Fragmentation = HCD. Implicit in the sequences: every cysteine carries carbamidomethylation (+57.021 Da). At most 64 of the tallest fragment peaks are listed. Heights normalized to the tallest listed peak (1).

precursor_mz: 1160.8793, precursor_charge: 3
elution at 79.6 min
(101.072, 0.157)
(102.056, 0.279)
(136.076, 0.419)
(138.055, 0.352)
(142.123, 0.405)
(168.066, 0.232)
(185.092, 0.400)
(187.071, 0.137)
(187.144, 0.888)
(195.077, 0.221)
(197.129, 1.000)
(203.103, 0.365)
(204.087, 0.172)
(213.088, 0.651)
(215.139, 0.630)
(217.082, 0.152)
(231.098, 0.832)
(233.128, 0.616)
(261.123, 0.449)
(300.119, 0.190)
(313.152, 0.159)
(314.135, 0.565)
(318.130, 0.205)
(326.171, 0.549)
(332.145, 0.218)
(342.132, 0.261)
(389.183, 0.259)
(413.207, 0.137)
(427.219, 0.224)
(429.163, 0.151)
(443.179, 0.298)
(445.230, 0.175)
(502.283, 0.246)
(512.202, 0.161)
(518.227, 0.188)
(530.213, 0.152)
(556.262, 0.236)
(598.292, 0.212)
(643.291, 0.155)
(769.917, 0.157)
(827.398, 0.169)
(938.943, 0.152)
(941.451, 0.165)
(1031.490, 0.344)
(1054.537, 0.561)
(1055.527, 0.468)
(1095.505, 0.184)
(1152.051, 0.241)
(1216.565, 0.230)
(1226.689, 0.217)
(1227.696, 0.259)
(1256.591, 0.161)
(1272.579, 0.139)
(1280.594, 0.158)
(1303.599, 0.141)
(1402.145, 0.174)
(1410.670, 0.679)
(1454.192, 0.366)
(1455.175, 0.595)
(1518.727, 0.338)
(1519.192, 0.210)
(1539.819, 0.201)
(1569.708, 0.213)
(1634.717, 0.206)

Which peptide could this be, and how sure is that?
1. ITETESPYQELQGQRSDVYSDLNTQRPYY, firm

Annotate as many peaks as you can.
101.072 (imm. Q) | 102.056 (imm. E) | 136.076 (imm. Y) | 185.092 (int(SP)) | 187.144 (a2) | 197.129 (b2-H2O) | 203.103 (int(TE-CO)) | 213.088 (int(TE-H2O)) | 215.139 (b2) | 217.082 (int(ES)) | 231.098 (int(TE)) | 233.128 (int(PY-CO)) | 261.123 (int(PY)) | 300.119 (int(TES-H2O)) | 314.135 (int(ESP)) | 318.130 (int(TES)) | 326.171 (b3-H2O) | 332.145 (int(TET)) | 389.183 (int(PYQ)) | 427.219 (b4-H2O) | 445.230 (b4) | 518.227 (int(PYQE)) | 556.262 (b5-H2O) | 598.292 (y4) | 643.291 (b6-H2O) | 827.398 (y6) | 938.943 (y15 2+) | 941.451 (y7) | 1031.490 (b18 2+) | 1054.537 (y8) | 1095.505 (y18 2+) | 1152.051 (y19 2+) | 1216.565 (y20 2+) | 1256.591 (y10) | 1280.594 (y21 2+) | 1402.145 (y23-NH3 2+) | 1410.670 (y23 2+) | 1454.192 (y24 2+) | 1518.727 (y12)

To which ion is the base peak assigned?
mz=197.129; ion=b2-H2O; description=the first 2 residues (IT), charge 1+ after loss of water

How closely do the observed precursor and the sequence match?
Since the calculated m/z is 1160.8779, the error works out to +1.2 ppm.

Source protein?
TYRO protein tyrosine kinase-binding protein (TYROBP, O43914), residues 84 to 112.

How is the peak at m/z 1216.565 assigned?
m/z 1216.565 is assigned as y20 2+, that is, the last 20 residues (ELQGQRSDVYSDLNTQRPYY), charge 2+.